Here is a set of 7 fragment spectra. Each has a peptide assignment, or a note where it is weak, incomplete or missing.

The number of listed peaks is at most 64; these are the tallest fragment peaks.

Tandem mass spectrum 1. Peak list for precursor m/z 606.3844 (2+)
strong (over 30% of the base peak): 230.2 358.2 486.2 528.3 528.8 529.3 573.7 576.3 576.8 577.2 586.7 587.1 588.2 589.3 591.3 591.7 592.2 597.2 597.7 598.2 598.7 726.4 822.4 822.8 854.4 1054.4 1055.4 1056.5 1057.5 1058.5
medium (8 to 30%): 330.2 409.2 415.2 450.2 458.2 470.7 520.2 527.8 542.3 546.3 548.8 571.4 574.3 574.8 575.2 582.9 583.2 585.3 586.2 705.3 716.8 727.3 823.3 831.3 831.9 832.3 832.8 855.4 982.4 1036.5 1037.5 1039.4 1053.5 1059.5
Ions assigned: 330.2 = a1; 358.2 = b1; 415.2 = b2; 458.2 = a3; 486.2 = b3; 583.2 = b4; 597.7 = precursor-H2O++; 726.4 = y4; 727.3 = y4 isotope; 854.4 = y6; 855.4 = y6 isotope
Candidate: [TMT6plex]-QGAPK[TMT6plex]PR (good)
Error: -0.8 ppm | Explained intensity: 17% | Backbone bonds with an ion: 4 of 6 | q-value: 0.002 | Residues the ladder does not order: K5-R7

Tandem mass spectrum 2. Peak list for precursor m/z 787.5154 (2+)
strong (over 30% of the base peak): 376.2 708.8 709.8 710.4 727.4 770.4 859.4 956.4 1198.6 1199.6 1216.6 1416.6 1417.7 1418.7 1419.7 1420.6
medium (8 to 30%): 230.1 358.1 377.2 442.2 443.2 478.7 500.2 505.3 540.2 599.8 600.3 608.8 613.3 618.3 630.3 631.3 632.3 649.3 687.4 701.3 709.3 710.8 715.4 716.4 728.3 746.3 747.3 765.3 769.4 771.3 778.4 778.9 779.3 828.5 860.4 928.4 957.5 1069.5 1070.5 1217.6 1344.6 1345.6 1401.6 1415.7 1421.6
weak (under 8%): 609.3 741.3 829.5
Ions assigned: 358.1 = b1; 376.2 = y1; 377.2 = y1 isotope; 478.7 = b4++; 505.3 = y2; 599.8 = b6++ or y6-H2O++; 608.8 = y6++; 618.3 = y3; 687.4 = a2; 715.4 = b2; 716.4 = b2 isotope; 746.3 = y4; 747.3 = y4 isotope; 778.4 = precursor-H2O++; 828.5 = b3; 829.5 = b3 isotope; 859.4 = y5; 860.4 = y5 isotope; 956.4 = b4; 957.5 = b4 isotope; 1069.5 = b5; 1070.5 = b5 isotope; 1198.6 = b6; 1199.6 = b6 isotope; 1216.6 = y6; 1217.6 = y6 isotope
Candidate: [TMT6plex]-QK[TMT6plex]LQLEK[TMT6plex] (firm)
Error: -0.6 ppm | Explained intensity: 37% | Backbone bonds with an ion: 6 of 6 | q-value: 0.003 | Residues the ladder does not order: none

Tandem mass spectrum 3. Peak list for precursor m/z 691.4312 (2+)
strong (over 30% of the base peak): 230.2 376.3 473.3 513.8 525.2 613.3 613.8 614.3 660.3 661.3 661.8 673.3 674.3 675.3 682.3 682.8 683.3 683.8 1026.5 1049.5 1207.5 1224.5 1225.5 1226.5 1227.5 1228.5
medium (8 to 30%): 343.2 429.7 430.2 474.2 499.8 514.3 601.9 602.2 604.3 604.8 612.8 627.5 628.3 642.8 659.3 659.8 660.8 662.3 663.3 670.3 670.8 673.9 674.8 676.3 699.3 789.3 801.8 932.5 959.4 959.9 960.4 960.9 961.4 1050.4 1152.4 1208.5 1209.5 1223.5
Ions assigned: 514.3 = y2-H2O; 627.5 = y3-H2O; 682.8 = precursor-H2O++; 932.5 = y6
Candidate: [TMT6plex]-GYSSLLK[TMT6plex]R (good)
Error: -1.2 ppm | Explained intensity: 7% | Backbone bonds with an ion: 1 of 7 | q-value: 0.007 | Residues the ladder does not order: G1-Y2, S3-R8

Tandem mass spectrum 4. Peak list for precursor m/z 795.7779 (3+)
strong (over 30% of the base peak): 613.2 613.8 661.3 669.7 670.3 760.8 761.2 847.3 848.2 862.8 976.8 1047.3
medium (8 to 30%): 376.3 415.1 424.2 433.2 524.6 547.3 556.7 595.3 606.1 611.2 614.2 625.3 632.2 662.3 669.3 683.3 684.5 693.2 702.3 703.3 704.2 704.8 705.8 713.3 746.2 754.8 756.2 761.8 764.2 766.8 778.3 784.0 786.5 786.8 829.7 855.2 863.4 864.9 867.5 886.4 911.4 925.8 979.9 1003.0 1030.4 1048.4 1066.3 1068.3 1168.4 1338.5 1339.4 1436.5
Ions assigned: 376.3 = y1; 424.2 = y5++; 433.2 = y2; 547.3 = y3; 556.7 = b8++; 613.2 = b9++; 661.3 = y4; 670.3 = b10++; 713.3 = b11++; 760.8 = b12-H2O++; 847.3 = y5; 848.2 = y5 isotope; 862.8 = b13++; 864.9 = y13++; 976.8 = b15++; 1030.4 = y7-NH3; 1047.3 = y7; 1048.4 = y7 isotope; 1338.5 = b10; 1339.4 = b10 isotope
Candidate: [TMT6plex]-VTIDPENNLISIWNNGK[TMT6plex] (good)
Error: +0.6 ppm | Explained intensity: 41% | Backbone bonds with an ion: 10 of 16 | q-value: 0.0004 | From protein: DNA topoisomerase 2-alpha (TOP2A, P11388) | Protein positions: 107-123 | Residues the ladder does not order: V1-D4, P5-N8

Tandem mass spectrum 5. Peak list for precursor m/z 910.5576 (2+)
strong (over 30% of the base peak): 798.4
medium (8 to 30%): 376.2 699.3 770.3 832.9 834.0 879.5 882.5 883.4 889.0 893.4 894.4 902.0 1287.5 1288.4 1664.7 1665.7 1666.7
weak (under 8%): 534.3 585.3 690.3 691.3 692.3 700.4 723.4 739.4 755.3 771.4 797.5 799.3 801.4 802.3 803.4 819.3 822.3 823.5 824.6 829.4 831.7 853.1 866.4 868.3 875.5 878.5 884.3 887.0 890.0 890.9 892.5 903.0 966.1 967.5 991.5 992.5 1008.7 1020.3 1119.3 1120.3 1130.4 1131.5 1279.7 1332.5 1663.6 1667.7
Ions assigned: 376.2 = y1; 690.3 = y4; 739.4 = y9++; 819.3 = y5; 829.4 = b3; 991.5 = y7; 1130.4 = b6; 1131.5 = b6 isotope
Candidate: [TMT6plex]-LK[TMT6plex]ETAENSLK[TMT6plex] (good)
Error: -0.9 ppm | Explained intensity: 9% | Backbone bonds with an ion: 5 of 9 | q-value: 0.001 | From protein: Heat shock protein 105 kDa (HSPH1, Q92598) | Protein positions: 125-134 | Residues the ladder does not order: K2-E3, T4-A5, N7-L9

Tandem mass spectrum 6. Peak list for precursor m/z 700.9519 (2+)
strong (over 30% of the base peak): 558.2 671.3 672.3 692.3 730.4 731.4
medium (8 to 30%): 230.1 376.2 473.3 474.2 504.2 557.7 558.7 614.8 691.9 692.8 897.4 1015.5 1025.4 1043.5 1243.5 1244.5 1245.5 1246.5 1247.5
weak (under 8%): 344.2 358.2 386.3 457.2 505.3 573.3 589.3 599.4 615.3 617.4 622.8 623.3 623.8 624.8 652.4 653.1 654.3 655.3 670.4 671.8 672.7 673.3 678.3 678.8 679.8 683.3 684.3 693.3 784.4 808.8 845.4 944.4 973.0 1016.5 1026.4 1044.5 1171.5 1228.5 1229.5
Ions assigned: 376.2 = y1; 386.3 = b1; 457.2 = b2; 473.3 = y6++; 504.2 = y2; 505.3 = y2 isotope; 599.4 = y3-H2O; 617.4 = y3; 654.3 = b4-NH3; 671.3 = b4; 692.3 = precursor-H2O++; 692.8 = precursor-NH3++; 730.4 = y4; 731.4 = y4 isotope; 784.4 = b5; 845.4 = y5; 897.4 = b6; 944.4 = y6; 1015.5 = y7; 1016.5 = y7 isotope; 1025.4 = b7; 1026.4 = b7 isotope
Candidate: [TMT6plex]-RAVDLIQK[TMT6plex] (firm)
Error: -1.7 ppm | Explained intensity: 52% | Backbone bonds with an ion: 7 of 7 | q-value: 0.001 | Residues the ladder does not order: none

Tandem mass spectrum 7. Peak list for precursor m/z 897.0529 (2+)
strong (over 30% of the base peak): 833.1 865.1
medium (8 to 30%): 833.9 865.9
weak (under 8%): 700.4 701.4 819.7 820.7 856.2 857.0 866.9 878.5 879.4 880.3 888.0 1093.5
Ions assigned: 700.4 = b2; 701.4 = b2 isotope
Candidate: [TMT6plex]-IK[TMT6plex]PVLM[Oxidation]M[Oxidation]NK[TMT6plex] (tentative)

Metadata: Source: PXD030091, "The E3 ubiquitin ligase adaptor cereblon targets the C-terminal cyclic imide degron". Organisms in this study: Homo sapiens and Bos taurus. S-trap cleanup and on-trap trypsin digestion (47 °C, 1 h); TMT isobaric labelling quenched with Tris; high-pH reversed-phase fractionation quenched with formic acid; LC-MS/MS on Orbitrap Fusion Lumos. Experimental condition: strain: MM.1S; material: cells. Enzyme: trypsin. The measurements used Orbitrap Fusion Lumos as the mass spectrometer and CID for fragmentation. Fragment tolerance: 0.5 m/z.